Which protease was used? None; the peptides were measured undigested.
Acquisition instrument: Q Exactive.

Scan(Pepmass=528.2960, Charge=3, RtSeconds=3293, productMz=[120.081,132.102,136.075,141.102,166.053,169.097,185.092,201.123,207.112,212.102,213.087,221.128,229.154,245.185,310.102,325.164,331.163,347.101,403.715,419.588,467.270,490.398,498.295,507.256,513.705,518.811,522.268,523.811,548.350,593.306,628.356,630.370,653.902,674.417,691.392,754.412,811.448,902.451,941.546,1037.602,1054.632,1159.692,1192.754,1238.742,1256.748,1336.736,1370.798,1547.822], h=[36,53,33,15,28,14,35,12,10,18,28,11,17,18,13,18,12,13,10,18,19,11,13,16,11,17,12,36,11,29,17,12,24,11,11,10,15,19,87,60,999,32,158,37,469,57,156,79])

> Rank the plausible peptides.
DPNPLIRALAVRTM[+15.9949]
Confidence in the match: confident, 99%

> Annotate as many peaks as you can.
y1 +M[+15.9949] = 166.053, y3^2 +RT = 212.102, y4 +V = 522.268, y5 +A = 593.306, y8^2 +RAL = 467.270, y9^2 +I = 523.811, y10 +L = 1159.692, y11 +P = 1256.748, y11^3 = 419.588, y12 +N = 1370.798, b2 +DP = 213.087, y11-64 = 1192.754, y11-18 = 1238.742, b3-17 = 310.102, a2 = 185.092